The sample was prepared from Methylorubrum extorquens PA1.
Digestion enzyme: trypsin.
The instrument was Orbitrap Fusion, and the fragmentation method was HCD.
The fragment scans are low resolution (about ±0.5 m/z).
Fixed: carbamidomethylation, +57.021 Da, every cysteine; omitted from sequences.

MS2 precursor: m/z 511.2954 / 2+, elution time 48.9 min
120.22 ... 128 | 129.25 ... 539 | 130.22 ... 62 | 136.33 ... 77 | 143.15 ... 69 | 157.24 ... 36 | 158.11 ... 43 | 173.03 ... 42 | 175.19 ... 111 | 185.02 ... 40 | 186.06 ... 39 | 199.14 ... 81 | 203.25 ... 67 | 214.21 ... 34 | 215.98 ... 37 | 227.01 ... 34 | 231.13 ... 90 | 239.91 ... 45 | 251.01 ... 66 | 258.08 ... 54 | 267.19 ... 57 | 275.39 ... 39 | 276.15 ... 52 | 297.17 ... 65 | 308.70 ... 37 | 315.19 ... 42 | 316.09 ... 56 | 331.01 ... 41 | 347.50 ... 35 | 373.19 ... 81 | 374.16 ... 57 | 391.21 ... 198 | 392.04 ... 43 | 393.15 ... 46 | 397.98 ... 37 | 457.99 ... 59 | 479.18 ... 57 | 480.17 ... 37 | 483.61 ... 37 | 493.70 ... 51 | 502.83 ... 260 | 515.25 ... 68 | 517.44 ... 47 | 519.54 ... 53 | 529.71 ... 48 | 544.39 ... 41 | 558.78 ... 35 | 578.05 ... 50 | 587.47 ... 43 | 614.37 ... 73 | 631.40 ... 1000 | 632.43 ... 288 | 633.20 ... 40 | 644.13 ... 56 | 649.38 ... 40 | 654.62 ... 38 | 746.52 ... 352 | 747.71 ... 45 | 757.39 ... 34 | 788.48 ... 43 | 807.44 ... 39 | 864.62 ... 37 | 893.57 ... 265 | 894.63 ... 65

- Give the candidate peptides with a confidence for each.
  KFDPVFLR
Reliability: 0.99

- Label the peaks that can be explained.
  {"Imm-F": 120.22, "y1-H2O": 157.24, "y1-NH3": 158.11, "y1": 175.19, "b2": 276.15, "b3-H2O": 373.19, "b3": 391.21, "b3 13C": 392.04, "y4-NH3": 517.44, "b5": 587.47, "y5-NH3": 614.37, "y5": 631.40, "y5 13C": 632.43, "y6": 746.52, "y6 13C": 747.71, "y7": 893.57, "y7 13C": 894.63}

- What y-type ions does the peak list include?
  y1, y5, y6 and y7.

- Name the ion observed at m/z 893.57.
  m/z 893.57, ion y7, the last 7 residues (FDPVFLR), charge 1+.